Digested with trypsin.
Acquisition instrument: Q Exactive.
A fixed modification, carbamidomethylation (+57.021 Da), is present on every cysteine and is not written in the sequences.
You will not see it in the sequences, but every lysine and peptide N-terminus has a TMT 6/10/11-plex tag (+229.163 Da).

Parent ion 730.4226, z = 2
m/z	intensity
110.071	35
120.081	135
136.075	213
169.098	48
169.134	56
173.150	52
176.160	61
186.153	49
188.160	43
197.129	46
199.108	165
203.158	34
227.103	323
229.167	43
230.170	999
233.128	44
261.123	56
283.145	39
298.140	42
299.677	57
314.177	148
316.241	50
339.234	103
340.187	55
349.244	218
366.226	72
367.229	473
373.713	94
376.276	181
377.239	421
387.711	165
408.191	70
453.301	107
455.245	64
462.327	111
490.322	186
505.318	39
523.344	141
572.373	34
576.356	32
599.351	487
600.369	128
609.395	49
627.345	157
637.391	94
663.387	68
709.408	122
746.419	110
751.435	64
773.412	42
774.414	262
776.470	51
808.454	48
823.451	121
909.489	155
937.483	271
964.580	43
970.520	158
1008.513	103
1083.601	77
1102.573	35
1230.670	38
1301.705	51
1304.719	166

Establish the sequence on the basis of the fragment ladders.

Neutral precursor mass: 1458.831 Da, from m/z 730.4226 at charge 2+.

The y ions, taken from the C-terminus, build up from water plus a proton (19.018):
y1 376.276: +357.258 = K(+229.16)
y2 523.344: +147.068 = F
y? 709.408: +186.064 = perhaps W, or A + D, or E + G (order unknown)
y? 823.451: +114.043 = N
y? 970.520: +147.069 = F
y? 1083.601: +113.081 = L/I
Delta mass, final y ion to intact peptide (MH+): 376.24 = F with the terminal +229.16

b series read N-terminus first; origin at a proton (1.007):
b1 377.239: +376.232 = F with the terminal +229.16
b2 490.322: +113.083 = L/I
b3 637.391: +147.069 = F
b4 751.435: +114.044 = N
b5 808.454: +57.019 = G
From the last b ion to the whole peptide (MH+, less water): 633.37 = residues not identified by this step

Between the cleavages of b 808.454 and y 523.344, by the precursor mass: 129.05 = E

Matched peptide: FIFNGEFK. Calculated mass: 1458.828 Da. The mass differences alone cannot distinguish L from I.

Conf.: very high
Fragment annotation: tag ion (230.170) | b1 (377.239) | a1 (349.244) | b2 (490.322) | y1 (376.276) | y6 (970.520) | y2 (523.344) | F immonium (120.081) | y4 (709.408) | y5 (823.451) | a2 (462.327) | b3 (637.391) | y7 (1083.601) | b4 (751.435) | a3 (609.395) | b5 (808.454)